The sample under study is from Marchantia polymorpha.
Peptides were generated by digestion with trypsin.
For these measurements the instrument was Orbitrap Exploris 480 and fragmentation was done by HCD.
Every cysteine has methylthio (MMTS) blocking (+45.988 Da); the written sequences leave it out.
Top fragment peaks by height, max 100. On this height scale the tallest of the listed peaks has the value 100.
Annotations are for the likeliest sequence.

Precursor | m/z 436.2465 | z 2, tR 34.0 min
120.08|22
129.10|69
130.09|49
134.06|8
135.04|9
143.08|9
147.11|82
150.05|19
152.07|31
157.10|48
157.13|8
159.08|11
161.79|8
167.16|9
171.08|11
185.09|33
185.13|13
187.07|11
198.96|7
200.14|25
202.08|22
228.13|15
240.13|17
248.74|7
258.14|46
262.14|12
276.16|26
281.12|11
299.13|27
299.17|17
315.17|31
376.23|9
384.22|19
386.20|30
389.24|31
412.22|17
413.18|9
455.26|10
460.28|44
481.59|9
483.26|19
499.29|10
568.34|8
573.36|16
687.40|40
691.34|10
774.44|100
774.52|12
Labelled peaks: y1-H2O 129.10 | y1-NH3 130.09 | y1 147.11 | a2 157.10 | int. IA-CO 157.13 | b2 185.09 | int. IA 185.13 | int. NI-CO 200.14 | int. SN 202.08 | int. NI 228.13 | y2-H2O 258.14 | y2 276.16 | b3-H2O 281.12 | b3 299.13 | int. NIA 299.17 | int. SNI 315.17 | a4 384.22 | int. SNIA 386.20 | y3 389.24 | b4 412.22 | a5 455.26 | y4 460.28 | b5 483.26 | y5 573.36 | y6 687.40 | y7 774.44
Suggested sequence: PSNIALEK [99%]
Modified residues: none | Calculated mass: 870.4811 Da | Error: -3.0 ppm | Cleavages seen: 7 of 7 | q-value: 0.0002